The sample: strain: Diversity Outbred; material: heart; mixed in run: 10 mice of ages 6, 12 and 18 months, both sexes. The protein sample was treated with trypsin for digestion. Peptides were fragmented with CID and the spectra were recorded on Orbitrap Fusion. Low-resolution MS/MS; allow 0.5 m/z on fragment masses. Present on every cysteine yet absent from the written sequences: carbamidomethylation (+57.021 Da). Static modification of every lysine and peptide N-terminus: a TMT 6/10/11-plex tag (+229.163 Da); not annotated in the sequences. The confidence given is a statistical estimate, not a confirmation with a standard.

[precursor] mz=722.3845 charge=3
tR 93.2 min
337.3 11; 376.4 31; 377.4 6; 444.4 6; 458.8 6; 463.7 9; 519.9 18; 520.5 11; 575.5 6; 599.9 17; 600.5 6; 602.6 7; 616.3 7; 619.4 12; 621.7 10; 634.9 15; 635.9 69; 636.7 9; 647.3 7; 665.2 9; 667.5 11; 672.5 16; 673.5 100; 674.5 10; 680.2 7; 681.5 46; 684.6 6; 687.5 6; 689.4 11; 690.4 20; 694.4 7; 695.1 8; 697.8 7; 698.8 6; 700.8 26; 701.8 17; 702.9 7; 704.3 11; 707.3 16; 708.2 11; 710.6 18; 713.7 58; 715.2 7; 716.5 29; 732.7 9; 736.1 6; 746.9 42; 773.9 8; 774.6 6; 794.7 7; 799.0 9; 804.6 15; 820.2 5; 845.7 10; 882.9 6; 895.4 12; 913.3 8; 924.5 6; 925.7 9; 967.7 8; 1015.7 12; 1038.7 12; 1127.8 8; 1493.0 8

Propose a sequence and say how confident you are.
TIPANQAICYMPEAK
Est. probability: 99%

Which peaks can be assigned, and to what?
y4++ 337.3
y1 376.4
y1 isotope 377.4
b2 444.4
b7++ 463.7
b8++ 519.9
b9++ 599.9
b10-H2O++ 672.5
y4 673.5
y4 isotope 674.5
b10++ 681.5
parent-H2O+++ 716.5
b11++ 746.9
y5 804.6
b14++ 895.4
b7 925.7
y6 967.7
b8 1038.7
y7 1127.8
b11 1493.0

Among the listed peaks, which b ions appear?
b2, b7, b8, b9, b10, b11 and b14.

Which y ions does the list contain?
y1, y4, y5, y6 and y7.

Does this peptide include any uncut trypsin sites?
None were missed.

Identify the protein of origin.
Isoleucine--tRNA ligase, mitochondrial (Iars2, Q8BIJ6), residues 303 to 317.